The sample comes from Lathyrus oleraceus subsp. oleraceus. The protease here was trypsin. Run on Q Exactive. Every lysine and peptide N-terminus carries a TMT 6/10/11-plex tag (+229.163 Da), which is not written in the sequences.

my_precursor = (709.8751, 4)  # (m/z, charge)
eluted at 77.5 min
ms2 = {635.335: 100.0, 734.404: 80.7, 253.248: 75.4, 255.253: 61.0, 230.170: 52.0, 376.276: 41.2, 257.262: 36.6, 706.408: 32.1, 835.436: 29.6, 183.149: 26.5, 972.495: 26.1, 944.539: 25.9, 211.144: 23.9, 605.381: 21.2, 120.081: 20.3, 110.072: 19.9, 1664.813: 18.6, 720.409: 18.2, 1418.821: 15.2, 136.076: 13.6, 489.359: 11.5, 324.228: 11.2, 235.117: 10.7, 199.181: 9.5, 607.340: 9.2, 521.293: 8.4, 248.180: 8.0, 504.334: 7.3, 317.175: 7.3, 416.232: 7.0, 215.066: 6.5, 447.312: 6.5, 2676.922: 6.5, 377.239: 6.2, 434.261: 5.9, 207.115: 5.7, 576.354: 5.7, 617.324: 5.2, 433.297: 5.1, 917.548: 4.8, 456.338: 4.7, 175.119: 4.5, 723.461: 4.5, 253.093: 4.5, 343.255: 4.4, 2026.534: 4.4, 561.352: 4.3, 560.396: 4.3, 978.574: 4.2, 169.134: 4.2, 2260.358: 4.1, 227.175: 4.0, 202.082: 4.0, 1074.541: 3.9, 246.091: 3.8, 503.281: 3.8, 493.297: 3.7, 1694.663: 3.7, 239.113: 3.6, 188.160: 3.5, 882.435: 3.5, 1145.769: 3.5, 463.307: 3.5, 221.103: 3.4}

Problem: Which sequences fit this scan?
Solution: FGSNVPLLLMNSFNTHDDTQK
Certainty: 99%
Alternative assignments: none

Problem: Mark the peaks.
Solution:
- 110.072: H immonium
- 120.081: F immonium
- 183.149: internal PL-CO
- 199.181: internal LL-CO
- 202.082: internal SN
- 211.144: internal PL
- 221.103: internal TH-H2O
- 227.175: internal LL
- 230.170: intact tag
- 239.113: internal TH
- 246.091: internal MN
- 253.093: internal HD
- 324.228: internal PLL
- 376.276: y1
- 377.239: b1
- 434.261: b2
- 493.297: a3
- 503.281: b3-H2O
- 504.334: y2
- 521.293: b3
- 605.381: y3
- 607.340: a4
- 617.324: b4-H2O
- 635.335: b4
- 706.408: a5
- 720.409: y4
- 734.404: b5
- 835.436: y5
- 944.539: b7
- 972.495: y6

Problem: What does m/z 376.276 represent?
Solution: What appears at m/z 376.276 is y1, namely the last residue (K), charge 1+.

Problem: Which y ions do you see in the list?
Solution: y1, y2, y3, y4, y5 and y6.